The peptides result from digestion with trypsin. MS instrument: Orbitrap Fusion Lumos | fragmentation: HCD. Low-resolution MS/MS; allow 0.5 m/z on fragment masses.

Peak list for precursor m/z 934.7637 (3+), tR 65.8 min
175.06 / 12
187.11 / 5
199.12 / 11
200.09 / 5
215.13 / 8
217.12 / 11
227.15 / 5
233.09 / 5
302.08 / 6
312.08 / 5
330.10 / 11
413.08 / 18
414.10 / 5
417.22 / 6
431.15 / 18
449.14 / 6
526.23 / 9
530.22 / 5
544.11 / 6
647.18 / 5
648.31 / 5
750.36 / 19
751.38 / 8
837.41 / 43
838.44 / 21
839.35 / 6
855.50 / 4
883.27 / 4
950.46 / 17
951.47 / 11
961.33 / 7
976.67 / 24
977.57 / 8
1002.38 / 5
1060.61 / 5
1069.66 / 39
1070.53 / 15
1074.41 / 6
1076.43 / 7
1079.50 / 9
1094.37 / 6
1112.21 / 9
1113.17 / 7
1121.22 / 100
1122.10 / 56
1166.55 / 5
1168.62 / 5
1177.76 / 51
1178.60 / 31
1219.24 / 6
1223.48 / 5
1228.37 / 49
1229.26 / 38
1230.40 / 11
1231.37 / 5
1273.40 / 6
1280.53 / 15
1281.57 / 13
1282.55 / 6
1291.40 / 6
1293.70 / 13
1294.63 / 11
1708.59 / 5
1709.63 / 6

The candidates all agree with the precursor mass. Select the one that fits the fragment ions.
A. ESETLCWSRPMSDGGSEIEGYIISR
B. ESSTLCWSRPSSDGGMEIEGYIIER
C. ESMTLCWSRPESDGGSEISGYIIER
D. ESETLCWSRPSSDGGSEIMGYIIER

Chosen: C (ESMTLCWSRPESDGGSEISGYIIER). Matched b and y ions per candidate: 16 for A, 8 for B, 20 for C and 13 for D.

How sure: almost certain
Assigned peaks: 175.06 (y1); 199.12 (b2-H2O); 217.12 (b2); 330.10 (b3-H2O); 417.22 (y3); 431.15 (b4-H2O); 449.14 (b4); 530.22 (y4); 544.11 (b5-H2O); 647.18 (b6-H2O); 750.36 (y6); 751.38 (y6 iso1); 837.41 (y7); 838.44 (y7 iso1); 950.46 (y8); 951.47 (y8 iso1); 976.67 (y18^2+); 1060.61 (y19-H2O^2+); 1069.66 (y19^2+); 1076.43 (b9-H2O); 1079.50 (y9); 1094.37 (b9); 1112.21 (y20-H2O^2+); 1121.22 (y20^2+); 1166.55 (y10); 1168.62 (y21-H2O^2+); 1177.76 (y21^2+); 1223.48 (y11); 1228.37 (y22^2+); 1280.53 (y12); 1281.57 (y12 iso1); 1293.70 (y23^2+)